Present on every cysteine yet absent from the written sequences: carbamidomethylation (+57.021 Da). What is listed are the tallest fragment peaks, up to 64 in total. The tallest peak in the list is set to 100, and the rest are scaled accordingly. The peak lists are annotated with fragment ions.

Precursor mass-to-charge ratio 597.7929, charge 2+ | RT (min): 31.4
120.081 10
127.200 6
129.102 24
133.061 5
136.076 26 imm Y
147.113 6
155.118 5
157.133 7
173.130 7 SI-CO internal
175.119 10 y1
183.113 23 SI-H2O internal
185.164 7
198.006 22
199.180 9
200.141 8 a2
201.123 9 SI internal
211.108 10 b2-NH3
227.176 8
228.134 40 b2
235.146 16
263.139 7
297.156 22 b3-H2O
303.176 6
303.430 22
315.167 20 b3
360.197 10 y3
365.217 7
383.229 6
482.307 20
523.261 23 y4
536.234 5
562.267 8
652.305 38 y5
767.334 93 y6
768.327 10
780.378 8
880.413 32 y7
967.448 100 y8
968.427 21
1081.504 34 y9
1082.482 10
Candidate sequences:
* INSIDEYANR | near certain
Modifications: none | Elemental formula: C50H79N15O19 | Theoretical neutral mass: 1193.5677 Da | Mass error: +3.0 ppm | Protein: Spectrin alpha chain, non-erythrocytic 1 (Sptan1, A0A2B4S4N9) | Organism: Stylophora pistillata | Order not fixed by the main ion series: A8-N9

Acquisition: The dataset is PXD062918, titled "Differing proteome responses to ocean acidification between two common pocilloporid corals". Source organism: Stylophora pistillata. Sample details: material: whole body tissue; treatment: seawater pCO2 ~480 ppm (control); time: 62 days; medium: seawater at 28 C; method: Q Exactive HF, label-free. Proteins were digested with trypsin. The method of fragmentation was HCD.